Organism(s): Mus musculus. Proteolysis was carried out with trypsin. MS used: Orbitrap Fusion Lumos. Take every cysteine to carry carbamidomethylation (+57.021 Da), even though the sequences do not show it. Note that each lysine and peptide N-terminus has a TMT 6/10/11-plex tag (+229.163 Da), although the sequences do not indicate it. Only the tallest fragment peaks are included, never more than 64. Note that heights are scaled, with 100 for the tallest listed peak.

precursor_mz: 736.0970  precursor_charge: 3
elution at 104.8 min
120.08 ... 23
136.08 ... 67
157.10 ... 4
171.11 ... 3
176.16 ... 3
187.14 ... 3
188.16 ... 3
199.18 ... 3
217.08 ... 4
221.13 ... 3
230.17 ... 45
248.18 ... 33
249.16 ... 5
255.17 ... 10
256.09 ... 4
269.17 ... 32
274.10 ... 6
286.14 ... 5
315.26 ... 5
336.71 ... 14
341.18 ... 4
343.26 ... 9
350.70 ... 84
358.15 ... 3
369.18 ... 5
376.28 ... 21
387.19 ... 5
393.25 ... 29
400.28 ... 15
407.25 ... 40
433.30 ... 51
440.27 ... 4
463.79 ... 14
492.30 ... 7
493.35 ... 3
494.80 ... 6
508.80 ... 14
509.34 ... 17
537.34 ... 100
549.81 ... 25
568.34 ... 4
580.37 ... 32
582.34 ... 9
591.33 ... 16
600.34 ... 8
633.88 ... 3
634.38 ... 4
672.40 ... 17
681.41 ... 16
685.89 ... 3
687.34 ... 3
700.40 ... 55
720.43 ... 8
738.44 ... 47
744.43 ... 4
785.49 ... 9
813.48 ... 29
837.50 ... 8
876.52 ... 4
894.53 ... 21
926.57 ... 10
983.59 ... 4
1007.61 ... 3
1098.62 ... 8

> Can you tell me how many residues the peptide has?
17 amino acid residues.

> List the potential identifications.
IGHYILGDTLGVGTFGK
P(correct): 99%

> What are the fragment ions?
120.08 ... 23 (Imm-F)
136.08 ... 67 (Imm-Y)
157.10 ... 4 (int. GV)
171.11 ... 3 (int. LG)
176.16 ... 3 (none)
187.14 ... 3 (none)
188.16 ... 3 (none)
199.18 ... 3 (none)
217.08 ... 4 (int. DT)
221.13 ... 3 (none)
230.17 ... 45 (cleaved tag)
248.18 ... 33 (none)
249.16 ... 5 (none)
255.17 ... 10 (none)
256.09 ... 4 (int. GDT-H2O)
269.17 ... 32 (b3++)
274.10 ... 6 (int. GDT)
286.14 ... 5 (int. LGD)
315.26 ... 5 (a1)
336.71 ... 14 (none)
341.18 ... 4 (none)
343.26 ... 9 (b1)
350.70 ... 84 (b4++)
358.15 ... 3 (int. GHY)
369.18 ... 5 (none)
376.28 ... 21 (y1)
387.19 ... 5 (int. LGDT)
393.25 ... 29 (none)
400.28 ... 15 (b2)
407.25 ... 40 (b5++)
433.30 ... 51 (y2)
440.27 ... 4 (none)
463.79 ... 14 (b6++)
492.30 ... 7 (b7++)
493.35 ... 3 (none)
494.80 ... 6 (none)
508.80 ... 14 (none)
509.34 ... 17 (a3)
537.34 ... 100 (b3)
549.81 ... 25 (b8++)
568.34 ... 4 (none)
580.37 ... 32 (y3)
582.34 ... 9 (none)
591.33 ... 16 (b9-H2O++)
600.34 ... 8 (b9++)
633.88 ... 3 (none)
634.38 ... 4 (none)
672.40 ... 17 (a4)
681.41 ... 16 (y4)
685.89 ... 3 (none)
687.34 ... 3 (none)
700.40 ... 55 (b4)
720.43 ... 8 (y5-H2O)
738.44 ... 47 (y5)
744.43 ... 4 (none)
785.49 ... 9 (a5)
813.48 ... 29 (b5)
837.50 ... 8 (y6)
876.52 ... 4 (y7-H2O)
894.53 ... 21 (y7)
926.57 ... 10 (b6)
983.59 ... 4 (b7)
1007.61 ... 3 (y8)
1098.62 ... 8 (b8)

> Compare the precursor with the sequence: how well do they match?
The error is +5.8 ppm, given a calculated m/z of 736.0927.